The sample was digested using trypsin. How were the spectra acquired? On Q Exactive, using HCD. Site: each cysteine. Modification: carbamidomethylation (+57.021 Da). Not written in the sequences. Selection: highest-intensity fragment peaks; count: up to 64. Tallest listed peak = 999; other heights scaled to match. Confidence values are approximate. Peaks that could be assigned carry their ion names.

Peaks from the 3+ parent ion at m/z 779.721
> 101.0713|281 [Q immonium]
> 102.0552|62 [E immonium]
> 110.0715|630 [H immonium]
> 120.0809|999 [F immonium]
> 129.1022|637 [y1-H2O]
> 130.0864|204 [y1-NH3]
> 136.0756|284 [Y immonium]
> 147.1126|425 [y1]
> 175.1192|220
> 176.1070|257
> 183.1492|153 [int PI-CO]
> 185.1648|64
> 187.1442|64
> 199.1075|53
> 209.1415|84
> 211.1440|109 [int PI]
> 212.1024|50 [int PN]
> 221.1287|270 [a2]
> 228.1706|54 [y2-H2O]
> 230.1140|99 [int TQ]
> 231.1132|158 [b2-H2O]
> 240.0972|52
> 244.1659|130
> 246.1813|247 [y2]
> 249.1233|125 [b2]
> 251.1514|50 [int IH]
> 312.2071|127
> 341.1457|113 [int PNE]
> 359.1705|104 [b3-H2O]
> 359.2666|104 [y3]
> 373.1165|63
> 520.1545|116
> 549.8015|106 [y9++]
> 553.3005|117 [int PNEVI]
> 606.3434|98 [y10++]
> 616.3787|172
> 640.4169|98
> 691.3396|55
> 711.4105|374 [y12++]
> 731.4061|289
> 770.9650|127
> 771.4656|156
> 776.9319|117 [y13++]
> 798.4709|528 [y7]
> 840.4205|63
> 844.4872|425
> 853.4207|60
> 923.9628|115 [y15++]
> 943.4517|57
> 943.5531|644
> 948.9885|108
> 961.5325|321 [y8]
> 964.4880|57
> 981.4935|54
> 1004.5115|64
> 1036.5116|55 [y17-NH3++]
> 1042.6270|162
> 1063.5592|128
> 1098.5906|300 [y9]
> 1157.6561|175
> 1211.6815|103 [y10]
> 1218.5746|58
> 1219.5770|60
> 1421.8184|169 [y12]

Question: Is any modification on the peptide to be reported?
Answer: Yes, the peptide bears oxidation on M5 and oxidation on M6.

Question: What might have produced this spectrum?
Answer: {"FTQNM(ox)M(ox)MPIIHYPNEVIVK": 0.85, "FTQNMM(ox)M(ox)PIIHYPNEVIVK": 0.05, "FTQNM(ox)MM(ox)PIIHYPNEVIVK": 0.05}
Too few site-determining ions to place the modification firmly.

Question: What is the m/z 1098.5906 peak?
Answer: m/z 1098.5906, ion y9, the last 9 residues (HYPNEVIVK), charge 1+.

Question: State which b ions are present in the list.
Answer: b2.